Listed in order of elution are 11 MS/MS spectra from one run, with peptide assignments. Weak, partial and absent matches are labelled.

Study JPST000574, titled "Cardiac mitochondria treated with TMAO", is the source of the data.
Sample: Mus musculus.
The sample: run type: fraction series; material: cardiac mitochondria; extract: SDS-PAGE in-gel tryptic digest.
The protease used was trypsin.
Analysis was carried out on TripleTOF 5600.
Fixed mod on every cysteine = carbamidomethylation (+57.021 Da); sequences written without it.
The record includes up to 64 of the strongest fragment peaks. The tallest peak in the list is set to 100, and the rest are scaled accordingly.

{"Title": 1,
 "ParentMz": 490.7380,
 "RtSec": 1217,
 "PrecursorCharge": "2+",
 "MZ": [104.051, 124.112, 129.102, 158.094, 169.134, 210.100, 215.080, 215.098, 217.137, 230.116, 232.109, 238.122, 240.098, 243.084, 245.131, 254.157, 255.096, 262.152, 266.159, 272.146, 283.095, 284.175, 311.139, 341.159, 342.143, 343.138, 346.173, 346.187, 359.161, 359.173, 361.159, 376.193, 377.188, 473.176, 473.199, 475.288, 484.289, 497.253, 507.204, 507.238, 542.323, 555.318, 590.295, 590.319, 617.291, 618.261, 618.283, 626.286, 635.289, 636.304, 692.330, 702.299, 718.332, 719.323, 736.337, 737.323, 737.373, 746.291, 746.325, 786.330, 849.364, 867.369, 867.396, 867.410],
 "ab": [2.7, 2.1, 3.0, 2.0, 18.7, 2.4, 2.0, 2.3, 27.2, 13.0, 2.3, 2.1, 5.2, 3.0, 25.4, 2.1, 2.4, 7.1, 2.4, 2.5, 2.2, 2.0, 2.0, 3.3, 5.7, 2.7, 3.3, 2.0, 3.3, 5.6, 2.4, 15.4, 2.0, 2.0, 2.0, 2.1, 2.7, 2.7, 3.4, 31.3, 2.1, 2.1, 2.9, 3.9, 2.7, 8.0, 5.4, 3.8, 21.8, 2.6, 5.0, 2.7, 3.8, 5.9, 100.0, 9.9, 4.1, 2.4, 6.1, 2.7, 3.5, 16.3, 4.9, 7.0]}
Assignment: LMTQMNSR [99%]
PTMs: none
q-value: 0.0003
Taxon: Mus musculus
Stretches of unproven order: S7-R8
Interpreted peaks:
mz,ion
104.051,Imm-M
158.094,y1-NH3
217.137,a2
245.131,b2
262.152,y2
346.173,b3
359.173,y3-NH3
376.193,y3
507.238,y4
617.291,y5-H2O
618.261,y5-NH3
635.289,y5
702.299,b6-NH3
718.332,y6-H2O
719.323,b6
736.337,y6
849.364,y7-H2O
867.369,y7

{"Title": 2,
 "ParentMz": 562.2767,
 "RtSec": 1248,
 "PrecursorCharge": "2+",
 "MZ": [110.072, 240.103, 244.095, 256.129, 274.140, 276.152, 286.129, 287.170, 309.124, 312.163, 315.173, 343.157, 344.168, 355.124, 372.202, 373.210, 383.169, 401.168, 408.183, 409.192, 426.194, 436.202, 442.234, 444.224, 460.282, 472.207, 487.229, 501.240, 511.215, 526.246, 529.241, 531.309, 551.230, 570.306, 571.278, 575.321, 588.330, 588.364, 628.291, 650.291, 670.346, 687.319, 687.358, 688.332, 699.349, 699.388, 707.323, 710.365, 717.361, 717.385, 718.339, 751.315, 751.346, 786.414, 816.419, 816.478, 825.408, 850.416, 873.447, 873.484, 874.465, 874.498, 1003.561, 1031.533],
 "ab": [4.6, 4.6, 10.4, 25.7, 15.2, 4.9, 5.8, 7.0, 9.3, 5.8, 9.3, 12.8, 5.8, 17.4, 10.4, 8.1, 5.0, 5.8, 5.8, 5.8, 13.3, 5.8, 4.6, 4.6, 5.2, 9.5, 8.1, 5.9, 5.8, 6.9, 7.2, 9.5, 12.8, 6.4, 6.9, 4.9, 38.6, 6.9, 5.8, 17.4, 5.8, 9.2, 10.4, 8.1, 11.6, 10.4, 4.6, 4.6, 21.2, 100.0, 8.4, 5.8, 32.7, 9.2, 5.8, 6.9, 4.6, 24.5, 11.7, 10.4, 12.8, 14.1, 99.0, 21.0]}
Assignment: SSVVTVDM(ox)GGR [99%]
PTMs: oxidation on M8
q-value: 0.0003
Taxon: Mus musculus
Stretches of unproven order: S1-V3, M8-R11
Interpreted peaks:
mz,ion
256.129,b3-H2O
274.140,b3
372.202,y4-CH4SO
373.210,b4
436.202,y4
487.229,y5-CH4SO
551.230,y5
650.291,y6
670.346,b7-H2O
751.346,y7
786.414,y8-CH4SO
850.416,y8

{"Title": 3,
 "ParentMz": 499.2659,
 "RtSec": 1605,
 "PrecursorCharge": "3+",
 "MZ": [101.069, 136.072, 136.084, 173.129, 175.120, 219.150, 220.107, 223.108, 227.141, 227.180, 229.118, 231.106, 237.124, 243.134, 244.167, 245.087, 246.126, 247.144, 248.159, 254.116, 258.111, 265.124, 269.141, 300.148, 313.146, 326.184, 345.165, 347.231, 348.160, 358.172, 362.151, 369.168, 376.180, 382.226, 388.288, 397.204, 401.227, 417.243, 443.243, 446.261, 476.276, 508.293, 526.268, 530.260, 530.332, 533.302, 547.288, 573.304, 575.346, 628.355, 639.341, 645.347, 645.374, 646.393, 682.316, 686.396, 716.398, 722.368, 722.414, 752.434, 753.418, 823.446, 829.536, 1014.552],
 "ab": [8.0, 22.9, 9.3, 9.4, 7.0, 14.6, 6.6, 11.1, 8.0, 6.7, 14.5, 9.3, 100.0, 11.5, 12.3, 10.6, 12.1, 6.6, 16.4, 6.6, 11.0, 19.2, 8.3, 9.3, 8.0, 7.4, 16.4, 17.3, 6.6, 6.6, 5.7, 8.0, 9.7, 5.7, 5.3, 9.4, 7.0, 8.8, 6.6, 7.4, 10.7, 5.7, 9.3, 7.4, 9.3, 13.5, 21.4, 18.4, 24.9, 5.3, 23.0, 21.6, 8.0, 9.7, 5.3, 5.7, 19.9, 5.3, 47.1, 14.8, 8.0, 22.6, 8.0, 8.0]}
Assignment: no reliable match

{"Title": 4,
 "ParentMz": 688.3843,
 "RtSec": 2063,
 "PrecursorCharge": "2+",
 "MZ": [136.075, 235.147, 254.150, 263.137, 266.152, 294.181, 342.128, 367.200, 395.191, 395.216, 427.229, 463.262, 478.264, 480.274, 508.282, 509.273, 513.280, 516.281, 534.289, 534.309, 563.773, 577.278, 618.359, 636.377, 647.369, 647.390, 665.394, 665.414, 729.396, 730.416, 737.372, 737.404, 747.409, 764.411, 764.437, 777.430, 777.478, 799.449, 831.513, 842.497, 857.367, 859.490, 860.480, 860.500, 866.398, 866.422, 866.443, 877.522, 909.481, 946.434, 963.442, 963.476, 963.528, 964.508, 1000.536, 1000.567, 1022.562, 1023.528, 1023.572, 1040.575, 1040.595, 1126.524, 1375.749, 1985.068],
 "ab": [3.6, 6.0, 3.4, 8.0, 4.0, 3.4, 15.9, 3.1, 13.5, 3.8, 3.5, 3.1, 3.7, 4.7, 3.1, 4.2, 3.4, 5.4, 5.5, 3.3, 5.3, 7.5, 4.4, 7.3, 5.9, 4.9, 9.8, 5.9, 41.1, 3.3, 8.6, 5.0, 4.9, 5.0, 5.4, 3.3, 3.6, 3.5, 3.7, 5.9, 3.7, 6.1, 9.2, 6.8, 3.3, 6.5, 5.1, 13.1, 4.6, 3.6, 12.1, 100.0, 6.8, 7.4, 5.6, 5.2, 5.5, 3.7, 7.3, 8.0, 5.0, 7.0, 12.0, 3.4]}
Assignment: YVISAIPPALGM(ox)K [90%]
PTMs: oxidation on M12
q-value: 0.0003
Taxon: Mus musculus
Stretches of unproven order: Y1-V2, P7-K13
Interpreted peaks:
mz,ion
136.075,Imm-Y
235.147,a2
263.137,b2
463.262,b4
516.281,b5-H2O
534.289,b5
647.369,b6
665.394,y7-CH4SO
729.396,y7
842.497,y8
1000.536,y10

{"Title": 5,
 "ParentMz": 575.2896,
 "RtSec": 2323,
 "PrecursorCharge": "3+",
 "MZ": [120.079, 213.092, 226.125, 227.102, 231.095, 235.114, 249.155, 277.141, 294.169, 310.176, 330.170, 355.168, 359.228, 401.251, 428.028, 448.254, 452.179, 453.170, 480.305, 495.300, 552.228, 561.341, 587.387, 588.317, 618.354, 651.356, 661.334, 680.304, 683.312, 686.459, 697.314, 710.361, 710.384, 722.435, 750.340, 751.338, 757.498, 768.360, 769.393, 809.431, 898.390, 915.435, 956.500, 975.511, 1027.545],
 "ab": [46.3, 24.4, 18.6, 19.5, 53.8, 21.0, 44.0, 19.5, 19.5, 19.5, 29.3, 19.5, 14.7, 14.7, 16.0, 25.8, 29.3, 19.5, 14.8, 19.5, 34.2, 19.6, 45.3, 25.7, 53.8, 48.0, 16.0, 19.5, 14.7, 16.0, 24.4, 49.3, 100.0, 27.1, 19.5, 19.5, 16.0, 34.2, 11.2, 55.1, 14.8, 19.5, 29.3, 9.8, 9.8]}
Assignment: QPEDVQAFVTEVAYK [90%]
PTMs: none
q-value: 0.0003
Taxon: Mus musculus
Stretches of unproven order: Q1-E3, D4-Q6, T10-A13, Y14-K15
Interpreted peaks:
mz,ion
120.079,Imm-F
310.176,y2
355.168,b3
452.179,b4-H2O
453.170,b4-NH3
552.228,b5-NH3
697.314,b6
710.361,y6
750.340,b7-H2O
751.338,b7-NH3
768.360,b7
809.431,y7
898.390,b8-NH3
915.435,b8
956.500,y8
1027.545,y9

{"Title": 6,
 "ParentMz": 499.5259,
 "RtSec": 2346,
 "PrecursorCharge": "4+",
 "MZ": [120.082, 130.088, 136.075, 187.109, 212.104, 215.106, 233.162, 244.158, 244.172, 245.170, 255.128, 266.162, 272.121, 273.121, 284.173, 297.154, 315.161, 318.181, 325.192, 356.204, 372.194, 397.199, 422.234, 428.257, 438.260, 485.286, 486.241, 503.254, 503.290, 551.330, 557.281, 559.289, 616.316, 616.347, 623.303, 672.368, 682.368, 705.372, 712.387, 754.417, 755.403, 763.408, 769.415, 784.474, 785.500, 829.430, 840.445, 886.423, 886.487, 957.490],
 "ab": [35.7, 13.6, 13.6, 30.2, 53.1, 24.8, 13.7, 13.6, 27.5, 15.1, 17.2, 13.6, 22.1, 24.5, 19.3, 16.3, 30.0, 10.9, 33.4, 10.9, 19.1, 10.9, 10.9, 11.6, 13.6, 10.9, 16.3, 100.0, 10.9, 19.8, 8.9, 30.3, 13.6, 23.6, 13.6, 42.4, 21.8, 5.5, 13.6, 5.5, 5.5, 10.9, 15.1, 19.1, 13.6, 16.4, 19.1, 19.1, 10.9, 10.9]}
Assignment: IPNIYAIGDVVAGPM(ox)LAHK [90%]
PTMs: oxidation on M15
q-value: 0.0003
Taxon: Mus musculus
Stretches of unproven order: I1-N3, I4-A6, I7-D9, P14-A17, H18-K19
Interpreted peaks:
mz,ion
130.088,y1-NH3
136.075,Imm-Y
266.162,y2-H2O
284.173,y2
325.192,b3
551.330,y5-CH4SO
672.368,b6
712.387,y6
769.415,y7
840.445,y8
957.490,b9

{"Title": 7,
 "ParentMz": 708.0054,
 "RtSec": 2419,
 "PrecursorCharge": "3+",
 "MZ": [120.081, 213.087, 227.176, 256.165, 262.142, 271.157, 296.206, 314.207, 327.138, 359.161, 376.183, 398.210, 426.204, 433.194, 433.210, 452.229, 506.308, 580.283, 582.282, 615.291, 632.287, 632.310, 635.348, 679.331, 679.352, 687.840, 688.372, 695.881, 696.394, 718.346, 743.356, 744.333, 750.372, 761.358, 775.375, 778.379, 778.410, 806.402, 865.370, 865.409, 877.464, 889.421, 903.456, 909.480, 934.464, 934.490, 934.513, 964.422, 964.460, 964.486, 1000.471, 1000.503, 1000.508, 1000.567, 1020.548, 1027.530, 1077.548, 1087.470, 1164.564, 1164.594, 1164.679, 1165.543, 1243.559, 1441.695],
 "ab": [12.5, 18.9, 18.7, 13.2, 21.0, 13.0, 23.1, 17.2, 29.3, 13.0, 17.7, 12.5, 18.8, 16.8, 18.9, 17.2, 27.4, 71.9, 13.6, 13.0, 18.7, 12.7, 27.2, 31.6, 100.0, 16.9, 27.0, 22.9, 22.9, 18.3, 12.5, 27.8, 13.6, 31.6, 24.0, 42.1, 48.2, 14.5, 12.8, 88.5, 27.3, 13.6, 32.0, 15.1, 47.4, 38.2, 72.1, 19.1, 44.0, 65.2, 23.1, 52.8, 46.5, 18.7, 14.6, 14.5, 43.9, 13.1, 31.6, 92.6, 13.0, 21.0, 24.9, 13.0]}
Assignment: MISTAPLYSGVHNWTSSDR [50%]
Interpreted peaks:
mz,ion
359.161,y3-H2O
433.194,y7^2
433.210,b4
761.358,y13^2
865.370,y7
877.464,b8
964.486,b9

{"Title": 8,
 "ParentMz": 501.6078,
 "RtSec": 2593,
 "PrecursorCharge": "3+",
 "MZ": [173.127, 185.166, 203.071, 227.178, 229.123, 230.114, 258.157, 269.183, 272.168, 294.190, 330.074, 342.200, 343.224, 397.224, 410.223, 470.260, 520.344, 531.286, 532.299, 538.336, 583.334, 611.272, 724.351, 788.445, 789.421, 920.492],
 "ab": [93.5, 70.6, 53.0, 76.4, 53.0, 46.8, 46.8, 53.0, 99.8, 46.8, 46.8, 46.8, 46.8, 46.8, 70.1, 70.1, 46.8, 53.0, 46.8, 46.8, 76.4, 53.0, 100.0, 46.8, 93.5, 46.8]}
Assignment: LDIQLPVISDDFK [99%]
PTMs: none
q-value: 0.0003
Taxon: Mus musculus
Stretches of unproven order: L1-D2, P6-V7, S9-K13
Interpreted peaks:
mz,ion
229.123,b2
342.200,b3
470.260,b4
583.334,b5
611.272,y5
724.351,y6

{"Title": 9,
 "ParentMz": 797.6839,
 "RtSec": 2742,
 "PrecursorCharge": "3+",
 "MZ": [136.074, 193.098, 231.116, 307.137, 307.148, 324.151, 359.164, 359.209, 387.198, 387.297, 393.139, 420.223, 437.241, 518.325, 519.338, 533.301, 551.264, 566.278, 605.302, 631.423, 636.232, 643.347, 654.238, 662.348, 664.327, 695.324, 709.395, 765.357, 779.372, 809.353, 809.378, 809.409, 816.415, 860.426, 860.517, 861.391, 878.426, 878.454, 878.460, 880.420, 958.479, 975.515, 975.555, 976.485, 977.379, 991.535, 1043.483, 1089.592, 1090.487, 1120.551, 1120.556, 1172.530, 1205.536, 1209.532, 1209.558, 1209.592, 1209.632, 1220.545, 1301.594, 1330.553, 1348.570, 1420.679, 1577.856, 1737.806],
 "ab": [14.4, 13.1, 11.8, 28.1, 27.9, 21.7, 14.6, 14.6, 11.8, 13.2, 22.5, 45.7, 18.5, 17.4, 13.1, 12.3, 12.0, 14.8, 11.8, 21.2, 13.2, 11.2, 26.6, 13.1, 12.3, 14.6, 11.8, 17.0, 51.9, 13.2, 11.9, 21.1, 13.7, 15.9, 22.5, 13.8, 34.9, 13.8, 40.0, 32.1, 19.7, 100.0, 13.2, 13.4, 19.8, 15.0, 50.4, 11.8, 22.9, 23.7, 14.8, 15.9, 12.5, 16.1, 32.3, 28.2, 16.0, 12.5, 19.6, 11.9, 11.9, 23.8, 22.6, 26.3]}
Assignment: GYGDSSSPPEIEEYAM(ox)ELLCK [99%]
PTMs: oxidation on M16
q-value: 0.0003
Taxon: Mus musculus
Stretches of unproven order: G1-D4, P8-E10, C20-K21
Interpreted peaks:
mz,ion
136.074,Imm-Y
193.098,a2
307.148,y2
393.139,b4
420.223,y3
437.241,internal PPEI
533.301,y4
566.278,internal PPEIE
636.232,b7-H2O
654.238,b7
662.348,y5
695.324,internal PPEIEE
809.378,y6
880.420,y7
977.379,b10
1043.483,y8
1090.487,b11
1172.530,y9
1301.594,y10
1330.553,b13-H2O
1348.570,b13
1737.806,y14

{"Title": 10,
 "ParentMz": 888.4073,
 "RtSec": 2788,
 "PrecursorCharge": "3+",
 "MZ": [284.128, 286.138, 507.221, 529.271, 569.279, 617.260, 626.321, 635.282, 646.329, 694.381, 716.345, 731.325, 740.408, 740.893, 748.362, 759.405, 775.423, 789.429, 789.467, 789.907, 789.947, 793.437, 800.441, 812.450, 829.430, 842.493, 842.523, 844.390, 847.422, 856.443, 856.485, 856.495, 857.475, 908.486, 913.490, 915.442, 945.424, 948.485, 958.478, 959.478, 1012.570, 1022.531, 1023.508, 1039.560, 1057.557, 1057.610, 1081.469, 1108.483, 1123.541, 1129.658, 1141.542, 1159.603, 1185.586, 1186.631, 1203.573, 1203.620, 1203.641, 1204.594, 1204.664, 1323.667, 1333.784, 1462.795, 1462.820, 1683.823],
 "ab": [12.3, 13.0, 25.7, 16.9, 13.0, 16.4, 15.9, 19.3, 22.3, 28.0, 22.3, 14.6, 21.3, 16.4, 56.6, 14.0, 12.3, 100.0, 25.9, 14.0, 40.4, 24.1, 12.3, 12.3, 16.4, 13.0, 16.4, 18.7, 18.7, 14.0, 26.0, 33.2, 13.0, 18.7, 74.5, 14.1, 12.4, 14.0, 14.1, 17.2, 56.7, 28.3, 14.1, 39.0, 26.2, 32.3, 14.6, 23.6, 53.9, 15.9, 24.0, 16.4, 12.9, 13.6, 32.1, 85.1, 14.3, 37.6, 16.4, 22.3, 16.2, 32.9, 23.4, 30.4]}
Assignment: VADPWGGSYM(ox)MESLTNDVYEAALK [45%]; else VADPWGGSYMM(ox)ESLTNDVYEAALK [45%]
Localization is not certain.
Taxon: Mus musculus
Interpreted peaks, taking the likeliest candidate:
mz,ion
286.138,b3
569.279,b5
694.381,y6
775.423,y7-H2O
793.437,y7
908.486,y8
1022.531,y9
1123.541,y10
1323.667,y12

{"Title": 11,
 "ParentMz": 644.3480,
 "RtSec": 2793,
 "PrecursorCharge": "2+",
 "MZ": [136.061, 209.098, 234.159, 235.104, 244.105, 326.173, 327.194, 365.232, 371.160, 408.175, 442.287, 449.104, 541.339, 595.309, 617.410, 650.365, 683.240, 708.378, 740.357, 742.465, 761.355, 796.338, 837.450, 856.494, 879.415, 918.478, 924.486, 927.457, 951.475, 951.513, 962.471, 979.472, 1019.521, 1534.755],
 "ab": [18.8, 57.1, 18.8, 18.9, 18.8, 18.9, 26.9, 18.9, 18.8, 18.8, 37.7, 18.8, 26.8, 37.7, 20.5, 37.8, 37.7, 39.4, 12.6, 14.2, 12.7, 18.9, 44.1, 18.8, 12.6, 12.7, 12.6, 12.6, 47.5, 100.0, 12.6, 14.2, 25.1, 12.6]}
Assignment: KHARSGAYLER [90%]
PTMs: none
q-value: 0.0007
Taxon: Mus musculus
Stretches of unproven order: K1-A3, R4-G6, Y8-R11
Interpreted peaks:
mz,ion
326.173,y5^2
708.378,b7
951.513,y8